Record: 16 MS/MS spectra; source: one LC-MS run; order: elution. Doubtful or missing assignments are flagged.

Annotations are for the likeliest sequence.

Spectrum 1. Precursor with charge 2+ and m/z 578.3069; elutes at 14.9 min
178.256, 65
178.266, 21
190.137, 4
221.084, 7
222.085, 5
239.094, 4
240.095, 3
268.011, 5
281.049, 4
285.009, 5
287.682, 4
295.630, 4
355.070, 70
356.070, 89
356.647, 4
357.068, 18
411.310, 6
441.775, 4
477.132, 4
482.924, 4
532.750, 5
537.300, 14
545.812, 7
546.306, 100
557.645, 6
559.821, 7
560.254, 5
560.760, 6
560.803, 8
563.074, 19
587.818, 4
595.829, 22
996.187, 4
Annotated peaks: no ion series assigned
Leading candidate: not identified

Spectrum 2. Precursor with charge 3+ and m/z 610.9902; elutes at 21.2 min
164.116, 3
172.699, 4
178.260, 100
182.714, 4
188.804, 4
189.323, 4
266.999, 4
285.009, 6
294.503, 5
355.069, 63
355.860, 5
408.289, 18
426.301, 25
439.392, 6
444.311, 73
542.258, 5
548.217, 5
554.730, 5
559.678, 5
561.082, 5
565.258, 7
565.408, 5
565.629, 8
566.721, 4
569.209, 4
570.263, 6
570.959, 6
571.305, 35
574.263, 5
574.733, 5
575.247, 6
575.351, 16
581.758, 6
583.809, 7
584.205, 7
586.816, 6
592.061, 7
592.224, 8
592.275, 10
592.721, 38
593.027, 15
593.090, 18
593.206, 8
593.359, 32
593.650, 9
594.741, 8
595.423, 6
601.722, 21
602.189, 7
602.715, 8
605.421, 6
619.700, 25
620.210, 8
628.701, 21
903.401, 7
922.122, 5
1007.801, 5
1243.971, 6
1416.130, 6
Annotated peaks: no ion series assigned
Leading candidate: unknown

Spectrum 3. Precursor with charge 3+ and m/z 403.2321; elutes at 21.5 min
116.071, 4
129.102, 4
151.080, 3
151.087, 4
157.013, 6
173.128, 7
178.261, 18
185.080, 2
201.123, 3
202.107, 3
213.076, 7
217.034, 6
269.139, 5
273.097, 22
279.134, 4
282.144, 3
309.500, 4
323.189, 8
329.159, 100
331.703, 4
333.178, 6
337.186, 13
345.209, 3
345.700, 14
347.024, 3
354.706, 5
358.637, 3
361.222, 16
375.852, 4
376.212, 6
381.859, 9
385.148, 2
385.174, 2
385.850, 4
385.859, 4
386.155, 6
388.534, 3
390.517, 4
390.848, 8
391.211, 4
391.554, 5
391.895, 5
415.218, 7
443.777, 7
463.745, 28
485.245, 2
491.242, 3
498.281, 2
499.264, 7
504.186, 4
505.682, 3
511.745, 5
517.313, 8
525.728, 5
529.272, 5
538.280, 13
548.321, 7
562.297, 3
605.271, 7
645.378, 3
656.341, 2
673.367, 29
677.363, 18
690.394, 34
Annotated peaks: no ion series assigned
Leading candidate: unidentified

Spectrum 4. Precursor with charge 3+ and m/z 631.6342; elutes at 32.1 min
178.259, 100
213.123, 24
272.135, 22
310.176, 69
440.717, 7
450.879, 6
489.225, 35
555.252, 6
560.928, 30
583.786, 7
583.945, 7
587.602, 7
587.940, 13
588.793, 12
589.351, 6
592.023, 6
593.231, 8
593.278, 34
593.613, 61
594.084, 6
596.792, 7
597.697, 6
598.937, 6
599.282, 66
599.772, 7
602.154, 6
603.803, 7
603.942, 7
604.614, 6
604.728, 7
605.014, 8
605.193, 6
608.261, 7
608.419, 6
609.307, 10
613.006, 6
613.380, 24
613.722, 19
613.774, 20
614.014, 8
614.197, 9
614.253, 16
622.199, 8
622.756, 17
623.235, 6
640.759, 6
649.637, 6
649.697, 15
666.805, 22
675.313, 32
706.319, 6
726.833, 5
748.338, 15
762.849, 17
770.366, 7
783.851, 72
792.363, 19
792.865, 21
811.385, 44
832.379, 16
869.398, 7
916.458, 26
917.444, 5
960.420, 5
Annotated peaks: 213.12 is y2, 310.18 is y3, 916.46 is y8, 811.39 is y14 2+, 272.14 is b2, 706.32 is b6, 489.23 is b8 2+, 675.31 is b11 2+, 792.36 is b13 2+, 960.42 is b8-NH3, 666.81 is b11-NH3 2+, 748.34 is b12-NH3 2+, 783.85 is b13-NH3 2+, 832.38 is b14-NH3 2+, 792.87 is b13 2+ M+1
Leading candidate: RDYPSSRDTRDYAPPP
Assignment confidence: strong, 90%

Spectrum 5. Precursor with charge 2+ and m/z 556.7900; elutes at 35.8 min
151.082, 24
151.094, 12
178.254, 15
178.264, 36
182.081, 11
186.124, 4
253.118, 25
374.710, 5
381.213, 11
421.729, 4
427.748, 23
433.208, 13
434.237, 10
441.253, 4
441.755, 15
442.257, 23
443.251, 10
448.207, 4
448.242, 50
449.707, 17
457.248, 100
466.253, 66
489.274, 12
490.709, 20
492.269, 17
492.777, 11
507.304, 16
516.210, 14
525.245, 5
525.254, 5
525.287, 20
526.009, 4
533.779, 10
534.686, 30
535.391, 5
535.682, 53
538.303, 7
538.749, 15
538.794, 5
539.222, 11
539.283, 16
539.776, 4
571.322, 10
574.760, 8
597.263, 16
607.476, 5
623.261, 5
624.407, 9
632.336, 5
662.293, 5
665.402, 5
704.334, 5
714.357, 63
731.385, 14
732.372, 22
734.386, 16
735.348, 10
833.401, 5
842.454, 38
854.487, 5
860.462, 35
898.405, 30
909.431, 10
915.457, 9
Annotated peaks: 182.08 is y1, 253.12 is y2, 381.21 is y3, 854.49 is y7, 427.75 is y7 2+, 492.27 is y8 2+, 732.37 is b6, 860.46 is b7, 466.25 is b8 2+, 714.36 is b6-H2O, 842.45 is b7-H2O, 421.73 is b7-H2O 2+, 457.25 is b8-H2O 2+
Leading candidate: EEGRFLKAY
Assignment confidence: strong, 90%

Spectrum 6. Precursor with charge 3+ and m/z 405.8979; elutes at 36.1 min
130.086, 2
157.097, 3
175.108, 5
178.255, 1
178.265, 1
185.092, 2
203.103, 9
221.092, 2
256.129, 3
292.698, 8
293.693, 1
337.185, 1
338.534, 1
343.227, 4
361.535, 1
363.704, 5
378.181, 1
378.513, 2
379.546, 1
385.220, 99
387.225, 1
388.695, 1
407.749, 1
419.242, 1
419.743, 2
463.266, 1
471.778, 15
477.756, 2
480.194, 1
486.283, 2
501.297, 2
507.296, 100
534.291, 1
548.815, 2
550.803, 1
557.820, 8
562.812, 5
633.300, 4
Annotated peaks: 293.69 is y5 2+, 343.23 is y6 2+, 407.75 is y7 2+, 471.78 is y8 2+, 507.30 is y9 2+, 338.53 is y9 3+, 557.82 is y10 2+, 203.10 is b2, 463.27 is y8-NH3 2+, 548.82 is y10-H2O 2+, 185.09 is b2-H2O, 256.13 is b3-H2O, 175.11 is a2
Leading candidate: TTAQEVLARAR
Assignment confidence: very strong, 99%

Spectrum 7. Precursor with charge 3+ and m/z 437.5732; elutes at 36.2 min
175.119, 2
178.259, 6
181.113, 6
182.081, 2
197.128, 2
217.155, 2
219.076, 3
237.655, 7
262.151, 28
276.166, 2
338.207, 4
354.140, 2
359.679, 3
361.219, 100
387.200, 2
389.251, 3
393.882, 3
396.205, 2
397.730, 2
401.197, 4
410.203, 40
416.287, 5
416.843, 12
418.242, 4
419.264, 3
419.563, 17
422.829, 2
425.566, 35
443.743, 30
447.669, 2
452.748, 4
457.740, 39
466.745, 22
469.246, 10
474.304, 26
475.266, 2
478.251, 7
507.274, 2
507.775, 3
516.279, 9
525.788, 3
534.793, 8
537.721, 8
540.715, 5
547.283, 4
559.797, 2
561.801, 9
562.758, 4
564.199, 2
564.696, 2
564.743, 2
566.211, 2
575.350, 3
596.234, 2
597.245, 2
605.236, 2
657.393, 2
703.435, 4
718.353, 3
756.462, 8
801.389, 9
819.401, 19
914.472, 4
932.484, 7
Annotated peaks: no ion series assigned
Leading candidate: no peptide assigned

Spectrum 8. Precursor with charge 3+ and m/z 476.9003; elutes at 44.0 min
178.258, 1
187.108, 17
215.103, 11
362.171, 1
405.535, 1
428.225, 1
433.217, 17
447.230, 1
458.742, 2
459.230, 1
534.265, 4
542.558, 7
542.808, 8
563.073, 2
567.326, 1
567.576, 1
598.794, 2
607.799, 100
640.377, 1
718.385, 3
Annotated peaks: 447.23 is y5, 718.39 is y8, 428.23 is y9 2+, 534.27 is y11 2+, 607.80 is y12 2+, 405.54 is y12 3+, 215.10 is b2, 362.17 is b3, 598.79 is y12-H2O 2+, 187.11 is a2
Leading candidate: DVFDPHGTLSGGAR
Assignment confidence: strong, 90%

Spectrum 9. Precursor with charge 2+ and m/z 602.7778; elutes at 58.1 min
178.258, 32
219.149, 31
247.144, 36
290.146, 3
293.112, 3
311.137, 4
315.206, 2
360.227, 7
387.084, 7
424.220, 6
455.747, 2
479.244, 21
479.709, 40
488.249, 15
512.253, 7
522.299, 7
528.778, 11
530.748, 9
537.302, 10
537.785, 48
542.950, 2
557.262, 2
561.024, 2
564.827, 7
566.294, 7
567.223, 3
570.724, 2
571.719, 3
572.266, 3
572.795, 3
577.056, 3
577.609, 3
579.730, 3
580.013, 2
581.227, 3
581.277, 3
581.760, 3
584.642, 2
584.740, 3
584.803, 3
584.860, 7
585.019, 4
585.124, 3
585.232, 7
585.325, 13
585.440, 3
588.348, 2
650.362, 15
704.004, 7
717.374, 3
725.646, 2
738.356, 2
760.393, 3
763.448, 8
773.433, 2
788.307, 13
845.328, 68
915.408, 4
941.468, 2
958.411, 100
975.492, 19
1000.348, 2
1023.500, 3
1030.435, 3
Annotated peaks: no ion series assigned
Leading candidate: no peptide assigned

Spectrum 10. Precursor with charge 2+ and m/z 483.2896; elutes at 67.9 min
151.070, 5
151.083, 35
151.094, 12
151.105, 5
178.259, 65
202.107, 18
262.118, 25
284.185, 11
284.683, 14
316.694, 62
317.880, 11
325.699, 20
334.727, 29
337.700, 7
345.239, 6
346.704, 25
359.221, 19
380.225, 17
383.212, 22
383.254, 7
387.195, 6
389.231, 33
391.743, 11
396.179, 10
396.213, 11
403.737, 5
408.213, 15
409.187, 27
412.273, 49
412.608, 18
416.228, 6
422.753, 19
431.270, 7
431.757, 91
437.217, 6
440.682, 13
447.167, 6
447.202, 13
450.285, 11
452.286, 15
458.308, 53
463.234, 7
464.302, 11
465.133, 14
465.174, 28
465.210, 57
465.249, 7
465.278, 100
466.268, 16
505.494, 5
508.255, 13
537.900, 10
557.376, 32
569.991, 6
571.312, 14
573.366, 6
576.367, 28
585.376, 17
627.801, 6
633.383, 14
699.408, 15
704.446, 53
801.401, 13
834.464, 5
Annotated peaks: no ion series assigned
Leading candidate: none found

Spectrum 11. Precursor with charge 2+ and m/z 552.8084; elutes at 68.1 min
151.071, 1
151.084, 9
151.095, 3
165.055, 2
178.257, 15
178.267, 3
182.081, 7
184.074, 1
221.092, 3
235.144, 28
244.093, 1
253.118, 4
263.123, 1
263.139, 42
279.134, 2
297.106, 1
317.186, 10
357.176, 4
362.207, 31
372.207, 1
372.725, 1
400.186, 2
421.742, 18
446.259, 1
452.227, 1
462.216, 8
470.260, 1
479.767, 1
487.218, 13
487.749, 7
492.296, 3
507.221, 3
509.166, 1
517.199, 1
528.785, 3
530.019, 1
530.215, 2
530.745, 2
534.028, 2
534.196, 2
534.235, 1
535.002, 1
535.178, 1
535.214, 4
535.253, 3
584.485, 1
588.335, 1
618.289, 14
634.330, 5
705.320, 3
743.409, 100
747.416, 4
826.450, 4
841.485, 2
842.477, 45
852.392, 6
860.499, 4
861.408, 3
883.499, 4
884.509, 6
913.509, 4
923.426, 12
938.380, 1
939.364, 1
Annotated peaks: no ion series assigned
Leading candidate: no peptide assigned

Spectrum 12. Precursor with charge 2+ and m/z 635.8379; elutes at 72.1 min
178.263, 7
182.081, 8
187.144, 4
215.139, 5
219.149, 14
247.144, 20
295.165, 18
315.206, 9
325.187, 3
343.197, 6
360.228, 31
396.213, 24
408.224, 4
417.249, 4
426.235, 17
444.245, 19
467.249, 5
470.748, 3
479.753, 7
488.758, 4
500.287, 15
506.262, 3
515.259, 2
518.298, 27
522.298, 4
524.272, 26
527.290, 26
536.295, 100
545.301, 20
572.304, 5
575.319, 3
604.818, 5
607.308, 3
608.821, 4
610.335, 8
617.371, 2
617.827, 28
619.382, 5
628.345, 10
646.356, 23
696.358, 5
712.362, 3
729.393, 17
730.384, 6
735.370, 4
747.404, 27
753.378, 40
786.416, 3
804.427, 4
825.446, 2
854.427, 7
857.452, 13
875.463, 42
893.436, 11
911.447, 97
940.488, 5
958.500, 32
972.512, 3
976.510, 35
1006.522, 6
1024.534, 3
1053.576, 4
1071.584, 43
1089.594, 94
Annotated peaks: 182.08 is y1, 295.17 is y2, 396.21 is y3, 467.25 is y4, 524.27 is y5, 696.36 is y7, 753.38 is y8, 854.43 is y9, 911.45 is y10, 1024.53 is y11, 247.14 is b2, 360.23 is b3, 417.25 is b4, 518.30 is b5, 575.32 is b6, 646.36 is b7, 747.40 is b8, 804.43 is b9, 875.46 is b10, 976.51 is b11, 1089.59 is b12, 506.26 is y5-H2O, 607.31 is y6-H2O, 735.37 is y8-H2O, 893.44 is y10-H2O, 1006.52 is y11-H2O, 500.29 is b5-H2O, 628.35 is b7-H2O, 729.39 is b8-H2O, 786.42 is b9-H2O, 857.45 is b10-H2O, 958.50 is b11-H2O, 1071.58 is b12-H2O, 219.15 is a2, 187.14 is int. TL-CO, 215.14 is int. TL, 343.20 is int. GATL
Leading candidate: VFIGTGATGATLY
Assignment confidence: very strong, 99%

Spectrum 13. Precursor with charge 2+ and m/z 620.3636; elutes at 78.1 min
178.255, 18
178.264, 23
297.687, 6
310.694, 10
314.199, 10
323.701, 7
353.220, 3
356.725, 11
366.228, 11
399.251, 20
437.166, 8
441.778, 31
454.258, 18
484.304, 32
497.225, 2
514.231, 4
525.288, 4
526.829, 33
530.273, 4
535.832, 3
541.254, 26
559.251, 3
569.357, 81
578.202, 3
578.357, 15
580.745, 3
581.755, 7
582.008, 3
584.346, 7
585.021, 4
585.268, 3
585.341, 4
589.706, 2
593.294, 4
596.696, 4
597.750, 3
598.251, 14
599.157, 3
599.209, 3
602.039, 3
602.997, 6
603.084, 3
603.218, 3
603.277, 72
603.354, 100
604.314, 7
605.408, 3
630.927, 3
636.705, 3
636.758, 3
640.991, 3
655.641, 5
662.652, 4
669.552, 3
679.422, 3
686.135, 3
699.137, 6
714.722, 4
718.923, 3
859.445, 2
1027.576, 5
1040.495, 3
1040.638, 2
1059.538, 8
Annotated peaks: no ion series assigned
Leading candidate: not identified

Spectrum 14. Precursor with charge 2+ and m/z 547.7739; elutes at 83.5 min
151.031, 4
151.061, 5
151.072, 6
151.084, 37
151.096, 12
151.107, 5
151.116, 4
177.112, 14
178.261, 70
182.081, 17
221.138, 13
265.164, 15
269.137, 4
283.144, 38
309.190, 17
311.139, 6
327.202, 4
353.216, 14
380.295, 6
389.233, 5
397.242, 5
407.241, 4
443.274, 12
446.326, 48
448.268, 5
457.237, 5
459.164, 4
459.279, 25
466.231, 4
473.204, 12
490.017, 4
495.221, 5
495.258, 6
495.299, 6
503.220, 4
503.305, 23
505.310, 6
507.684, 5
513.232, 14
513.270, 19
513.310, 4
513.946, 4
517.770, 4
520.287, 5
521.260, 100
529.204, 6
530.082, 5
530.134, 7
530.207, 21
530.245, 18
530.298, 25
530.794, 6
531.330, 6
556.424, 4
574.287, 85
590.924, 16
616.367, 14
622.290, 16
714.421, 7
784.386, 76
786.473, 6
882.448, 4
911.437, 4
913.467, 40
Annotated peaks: no ion series assigned
Leading candidate: unknown

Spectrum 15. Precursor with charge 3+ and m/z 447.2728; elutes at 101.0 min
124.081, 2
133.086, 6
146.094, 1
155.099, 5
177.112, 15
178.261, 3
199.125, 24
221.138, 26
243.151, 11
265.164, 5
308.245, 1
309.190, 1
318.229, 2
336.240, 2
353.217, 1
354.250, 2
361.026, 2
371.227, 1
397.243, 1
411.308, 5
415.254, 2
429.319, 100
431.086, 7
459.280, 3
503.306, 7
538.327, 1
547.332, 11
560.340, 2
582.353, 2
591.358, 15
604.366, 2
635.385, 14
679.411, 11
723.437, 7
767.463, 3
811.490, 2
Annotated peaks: no ion series assigned
Leading candidate: unknown

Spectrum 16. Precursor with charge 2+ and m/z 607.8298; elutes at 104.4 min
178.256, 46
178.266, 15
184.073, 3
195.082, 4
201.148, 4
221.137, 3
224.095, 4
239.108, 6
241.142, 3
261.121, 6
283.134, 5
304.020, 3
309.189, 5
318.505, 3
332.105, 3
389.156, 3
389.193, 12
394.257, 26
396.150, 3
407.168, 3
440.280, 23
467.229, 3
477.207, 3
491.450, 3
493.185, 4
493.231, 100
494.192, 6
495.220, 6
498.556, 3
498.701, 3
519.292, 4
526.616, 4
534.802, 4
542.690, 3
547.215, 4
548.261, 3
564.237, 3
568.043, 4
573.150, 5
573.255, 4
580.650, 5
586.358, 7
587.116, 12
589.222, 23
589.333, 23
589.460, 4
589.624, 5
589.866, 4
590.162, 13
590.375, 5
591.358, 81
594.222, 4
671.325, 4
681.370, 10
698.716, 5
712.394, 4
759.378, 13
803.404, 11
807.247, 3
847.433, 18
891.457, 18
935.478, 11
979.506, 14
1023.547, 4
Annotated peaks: no ion series assigned
Leading candidate: unassigned

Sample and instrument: Sample: Homo sapiens. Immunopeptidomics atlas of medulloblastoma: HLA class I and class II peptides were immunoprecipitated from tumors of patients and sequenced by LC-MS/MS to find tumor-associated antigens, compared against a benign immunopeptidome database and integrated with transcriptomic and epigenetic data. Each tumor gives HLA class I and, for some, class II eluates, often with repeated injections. Sample details: material: brain tumor tissue; clinical group: medulloblastoma; extract: HLA class I immunoprecipitation (W6/32). Digestion protocol: none (no protease). Instrument: Orbitrap Fusion Lumos; fragmentation: CID.